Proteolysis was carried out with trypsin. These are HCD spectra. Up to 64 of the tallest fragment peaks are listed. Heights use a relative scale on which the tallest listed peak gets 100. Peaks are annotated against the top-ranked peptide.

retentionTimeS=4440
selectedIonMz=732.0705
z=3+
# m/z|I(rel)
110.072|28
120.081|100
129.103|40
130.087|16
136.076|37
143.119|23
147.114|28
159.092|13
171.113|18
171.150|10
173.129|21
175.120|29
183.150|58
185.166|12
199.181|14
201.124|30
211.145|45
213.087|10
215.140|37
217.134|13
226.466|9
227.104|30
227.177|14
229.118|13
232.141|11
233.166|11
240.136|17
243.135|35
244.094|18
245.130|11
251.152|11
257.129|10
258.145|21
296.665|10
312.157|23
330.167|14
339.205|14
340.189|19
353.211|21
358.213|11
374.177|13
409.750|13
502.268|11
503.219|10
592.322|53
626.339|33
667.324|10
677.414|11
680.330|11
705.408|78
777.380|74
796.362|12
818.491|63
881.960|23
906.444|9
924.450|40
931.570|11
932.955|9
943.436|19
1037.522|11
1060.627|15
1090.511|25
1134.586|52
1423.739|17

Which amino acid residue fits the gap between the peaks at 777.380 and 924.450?
Subtraction gives 147.070, which matches the residue mass of phenylalanine (F) (147.068).

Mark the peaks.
[(147.114, "y1+"), (680.330, "y5+"), (777.380, "y6+"), (924.450, "y7+"), (1134.586, "y9+"), (251.152, "b2+"), (592.322, "b6+"), (296.665, "b6++"), (705.408, "b7+"), (353.211, "b7++"), (818.491, "b8+"), (409.750, "b8++"), (931.570, "b9+"), (1060.627, "b10+"), (129.103, "y1-H2O+"), (130.087, "y1-NH3+"), (258.145, "y2-NH3+"), (906.444, "y7-H2O+"), (677.414, "a7+"), (143.119, "internal-LG-CO"), (171.113, "internal-LG"), (183.150, "internal-PI-CO"), (199.181, "internal-IL-CO"), (211.145, "internal-PI"), (215.140, "internal-LE-CO"), (217.134, "internal-FP-CO"), (227.104, "internal-EP"), (227.177, "internal-IL"), (243.135, "internal-LE"), (245.130, "internal-FP"), (340.189, "internal-LEP"), (358.213, "internal-PIF"), (503.219, "internal-PFEE"), (110.072, "H immonium"), (120.081, "F immonium")]

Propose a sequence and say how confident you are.
HLGVNAILLEPIFPFEEQK
Confidence in the match: 0.99